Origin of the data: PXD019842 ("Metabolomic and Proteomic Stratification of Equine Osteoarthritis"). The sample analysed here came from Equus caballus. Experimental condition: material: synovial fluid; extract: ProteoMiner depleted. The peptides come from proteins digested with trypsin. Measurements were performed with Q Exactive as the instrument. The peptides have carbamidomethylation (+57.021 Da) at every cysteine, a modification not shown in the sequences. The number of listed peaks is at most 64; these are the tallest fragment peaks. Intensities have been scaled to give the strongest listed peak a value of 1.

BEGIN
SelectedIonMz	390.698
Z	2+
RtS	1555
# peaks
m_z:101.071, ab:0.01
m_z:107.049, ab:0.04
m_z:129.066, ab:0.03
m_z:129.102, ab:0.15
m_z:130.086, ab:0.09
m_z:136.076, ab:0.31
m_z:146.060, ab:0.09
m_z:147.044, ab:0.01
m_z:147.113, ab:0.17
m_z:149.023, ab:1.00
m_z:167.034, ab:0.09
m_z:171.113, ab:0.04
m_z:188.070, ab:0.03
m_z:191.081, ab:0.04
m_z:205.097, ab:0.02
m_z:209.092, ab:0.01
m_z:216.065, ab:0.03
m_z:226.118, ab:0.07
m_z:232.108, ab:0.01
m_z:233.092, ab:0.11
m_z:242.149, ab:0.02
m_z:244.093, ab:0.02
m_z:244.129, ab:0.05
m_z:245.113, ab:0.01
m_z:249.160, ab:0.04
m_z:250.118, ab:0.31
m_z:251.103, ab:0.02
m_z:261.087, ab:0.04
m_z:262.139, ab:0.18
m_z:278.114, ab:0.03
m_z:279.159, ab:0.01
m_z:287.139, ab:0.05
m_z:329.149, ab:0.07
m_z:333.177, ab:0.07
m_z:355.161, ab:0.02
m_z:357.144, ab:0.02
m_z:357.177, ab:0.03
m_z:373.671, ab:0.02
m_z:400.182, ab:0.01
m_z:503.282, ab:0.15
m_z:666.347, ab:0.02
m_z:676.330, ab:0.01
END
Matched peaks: 147.113 (y1); 262.139 (y2); 333.177 (y3); 503.282 (y5); 666.347 (y6); 278.114 (b2); 129.102 (y1-H2O); 130.086 (y1-NH3); 244.129 (y2-H2O); 245.113 (y2-NH3); 261.087 (b2-NH3); 250.118 (a2); 242.149 (internal-IGA); 244.093 (internal-GAD); 357.177 (internal-IGAD); 136.076 (imm(Y))
Rank 1: NYIGADK (0.99)
Elemental formula: C34H53N9O12
Backbone bonds with an ion: 5 of 6
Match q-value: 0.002
Observed mass: 779.381 Da
Peptide ends: one end was not made by the enzyme